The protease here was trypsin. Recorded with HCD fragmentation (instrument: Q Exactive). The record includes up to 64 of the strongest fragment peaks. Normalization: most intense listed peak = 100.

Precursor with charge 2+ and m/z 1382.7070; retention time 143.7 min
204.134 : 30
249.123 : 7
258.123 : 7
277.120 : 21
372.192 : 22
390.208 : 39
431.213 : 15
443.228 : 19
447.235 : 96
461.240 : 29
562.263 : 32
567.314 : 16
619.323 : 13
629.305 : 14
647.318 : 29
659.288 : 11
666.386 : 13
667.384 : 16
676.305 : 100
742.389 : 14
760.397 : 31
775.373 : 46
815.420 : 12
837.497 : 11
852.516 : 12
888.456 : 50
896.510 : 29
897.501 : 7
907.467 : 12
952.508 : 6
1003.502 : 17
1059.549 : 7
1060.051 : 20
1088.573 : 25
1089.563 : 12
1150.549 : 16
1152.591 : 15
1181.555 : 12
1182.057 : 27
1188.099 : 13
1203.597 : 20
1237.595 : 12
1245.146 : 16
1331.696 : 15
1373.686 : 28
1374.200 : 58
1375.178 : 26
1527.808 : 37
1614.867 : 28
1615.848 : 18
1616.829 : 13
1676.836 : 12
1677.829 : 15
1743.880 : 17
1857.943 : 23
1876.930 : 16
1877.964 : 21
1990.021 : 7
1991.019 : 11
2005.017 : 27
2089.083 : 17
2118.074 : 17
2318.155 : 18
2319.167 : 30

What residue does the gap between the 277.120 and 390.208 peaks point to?
The observed gap, 113.088, agrees with the residue mass of leucine or isoleucine (L/I), 113.084.

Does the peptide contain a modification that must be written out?
No.

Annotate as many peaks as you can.
204.134 y2 | 447.235 y4 | 562.263 y5 | 676.305 y6 | 775.373 y7 | 888.456 y8 | 1088.573 y10 | 1203.597 y11 | 1331.696 y12 | 1527.808 y14 | 1614.867 y15 | 1743.880 y16 | 1857.943 y17 | 2005.017 y18 | 2118.074 y19 | 1059.549 y19++ | 1152.591 y20++ | 277.120 b2 | 390.208 b3 | 461.240 b4 | 647.318 b5 | 760.397 b6 | 907.467 b7 | 1150.549 b9 | 1237.595 b10 | 1676.836 b14 | 1876.930 b16 | 1990.021 b17 | 2089.083 b18 | 2318.155 b20 | 1188.099 b21++ | 659.288 y6-NH3 | 372.192 b3-H2O | 443.228 b4-H2O | 629.305 b5-H2O | 742.389 b6-H2O | 1003.502 b8-H2O | 249.123 a2 | 619.323 a5 | 1373.686 parent-H2O++ | 1374.200 parent-NH3++ | 258.123 int AW | 1677.829 b14 M+1 | 1991.019 b17 M+1 | 2319.167 b20 M+1

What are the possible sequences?
EFLAWLFNESPVKDTVLVNDGWGK 0.99

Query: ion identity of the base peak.
The ion y6 gives the peak at m/z 676.305; it corresponds to the last 6 residues (NDGWGK), charge 1+.

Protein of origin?
alpha-L-fucosidase (NEMVEDRAFT_v1g120822, A7SJT4), residues 240 to 263.

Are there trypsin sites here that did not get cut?
1, namely after K13.